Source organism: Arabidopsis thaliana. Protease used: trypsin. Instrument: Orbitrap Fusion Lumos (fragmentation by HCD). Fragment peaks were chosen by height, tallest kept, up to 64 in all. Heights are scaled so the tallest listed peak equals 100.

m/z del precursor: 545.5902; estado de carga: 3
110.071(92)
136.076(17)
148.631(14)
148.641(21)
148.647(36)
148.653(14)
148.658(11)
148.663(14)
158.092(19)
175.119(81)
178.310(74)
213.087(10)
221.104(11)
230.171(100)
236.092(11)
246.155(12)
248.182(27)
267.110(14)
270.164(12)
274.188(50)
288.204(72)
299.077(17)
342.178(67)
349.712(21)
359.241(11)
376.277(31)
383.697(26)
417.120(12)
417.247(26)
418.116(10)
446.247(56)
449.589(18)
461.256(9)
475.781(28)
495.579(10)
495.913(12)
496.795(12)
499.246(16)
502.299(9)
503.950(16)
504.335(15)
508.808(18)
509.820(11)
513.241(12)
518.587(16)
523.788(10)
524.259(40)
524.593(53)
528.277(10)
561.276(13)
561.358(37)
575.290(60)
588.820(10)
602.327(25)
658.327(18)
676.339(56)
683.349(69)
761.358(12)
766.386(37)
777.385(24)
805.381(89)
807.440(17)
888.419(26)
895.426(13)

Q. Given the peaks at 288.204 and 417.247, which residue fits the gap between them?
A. Gap 129.043: glutamate (E), residue mass 129.043.

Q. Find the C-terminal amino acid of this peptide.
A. R, arginine.

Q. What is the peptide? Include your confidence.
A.
1) (tmt)-TDETEM(ox)HEELR [0.99]

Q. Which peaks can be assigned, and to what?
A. imm(H) (110.071) | y1-NH3 (158.092) | y1 (175.119) | whole tag (230.171) | y2 (288.204) | y5^2 (342.178) | y3 (417.247) | b2 (446.247) | precursor-CH4SO^3 (524.259) | precursor-CH4SO^3 13C (524.593) | y4-H2O (528.277) | b3 (575.290) | b4-H2O (658.327) | b4 (676.339) | y5 (683.349) | y6-CH4SO (766.386) | a5 (777.385) | b5 (805.381) | b6-CH4SO (888.419) | y7-CH4SO (895.426)